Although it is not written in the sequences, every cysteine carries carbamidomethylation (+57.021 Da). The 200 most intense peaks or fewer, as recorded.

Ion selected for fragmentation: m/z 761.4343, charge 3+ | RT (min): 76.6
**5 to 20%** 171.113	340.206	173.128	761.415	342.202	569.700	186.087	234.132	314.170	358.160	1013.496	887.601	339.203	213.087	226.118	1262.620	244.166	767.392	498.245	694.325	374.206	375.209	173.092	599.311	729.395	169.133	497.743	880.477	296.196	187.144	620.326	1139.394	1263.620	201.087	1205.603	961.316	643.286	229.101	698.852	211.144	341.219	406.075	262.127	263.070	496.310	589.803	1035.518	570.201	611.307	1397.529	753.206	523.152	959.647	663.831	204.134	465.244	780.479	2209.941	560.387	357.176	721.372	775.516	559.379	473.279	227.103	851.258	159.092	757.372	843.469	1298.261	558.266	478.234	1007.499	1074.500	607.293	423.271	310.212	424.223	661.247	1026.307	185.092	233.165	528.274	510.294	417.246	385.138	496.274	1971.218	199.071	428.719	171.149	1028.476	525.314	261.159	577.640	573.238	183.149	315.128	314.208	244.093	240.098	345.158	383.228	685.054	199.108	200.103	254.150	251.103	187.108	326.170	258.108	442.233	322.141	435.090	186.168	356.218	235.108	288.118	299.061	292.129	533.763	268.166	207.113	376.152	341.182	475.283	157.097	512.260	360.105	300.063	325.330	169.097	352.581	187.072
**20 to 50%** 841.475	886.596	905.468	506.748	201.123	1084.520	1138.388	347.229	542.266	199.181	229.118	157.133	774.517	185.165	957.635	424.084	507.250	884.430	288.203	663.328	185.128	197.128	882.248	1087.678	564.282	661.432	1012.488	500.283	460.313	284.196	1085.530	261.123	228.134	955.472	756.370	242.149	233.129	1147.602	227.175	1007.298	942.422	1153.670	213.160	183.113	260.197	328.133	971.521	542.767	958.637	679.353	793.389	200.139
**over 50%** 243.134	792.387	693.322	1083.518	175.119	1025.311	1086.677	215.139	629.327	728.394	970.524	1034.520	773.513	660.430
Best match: SM[Oxidation]TGHLLGAAGAIEAIITVLSIK (99%)
Modifications: oxidation on M2 | Elemental formula: C101H176N26O31S | Calculated monoisotopic mass: 2281.2716 Da | Mass error: +4.2 ppm | Matched intensity: 30% | Backbone bonds with an ion: 15 of 22 | Protein match: 3-oxoacyl-[acyl-carrier-protein] synthase 2 (Cthe_0932, A3DDY7) | Measured neutral mass: 2281.281 Da
Assignments:
- 200.103: GAA internal
- 242.149: LGA internal
- 260.197: y2
- 284.196: LLG internal
- 296.196: ITV-18 internal
- 314.170: AIE internal
- 314.208: ITV internal
- 347.229: y3
- 460.313: y4
- 478.234: b10^2
- 497.743: b11-18^2
- 498.245: b11-18^2+i
- 506.748: b11^2
- 507.250: b11^2+i
- 542.266: b12^2
- 542.767: b12^2+i
- 559.379: y5
- 589.803: b13-18^2
- 643.286: b6
- 660.430: y6
- 661.432: y6+i
- 663.328: b14^2
- 663.831: b14^2+i
- 698.852: b15^2
- 756.370: b7
- 757.372: b7+i
- 773.513: y7
- 774.517: y7+i
- 775.516: y7+2i
- 884.430: b9
- 886.596: y8
- 887.601: y8+i
- 955.472: b10
- 957.635: y9
- 958.637: y9+i
- 959.647: y9+2i
- 1012.488: b11
- 1013.496: b11+i
- 1083.518: b12
- 1084.520: b12+i
- 1085.530: b12+2i
- 1086.677: y10
- 1087.678: y10+i

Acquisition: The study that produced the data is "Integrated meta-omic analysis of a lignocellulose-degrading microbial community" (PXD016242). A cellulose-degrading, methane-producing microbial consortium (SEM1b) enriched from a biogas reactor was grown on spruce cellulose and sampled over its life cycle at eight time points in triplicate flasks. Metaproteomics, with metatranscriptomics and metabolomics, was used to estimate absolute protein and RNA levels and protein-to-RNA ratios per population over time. Sample conditions: organism: SEM1b microbial consortium (Ruminiclostridium thermocellum, Coprothermobacter proteolyticus, Methanothermobacter thermautotrophicus and others); material: cells from culture; medium: spruce cellulose medium; time: 23 h. Peptides were produced with trypsin as the protease. Tandem mass spectra were obtained on Q Exactive by means of HCD fragmentation.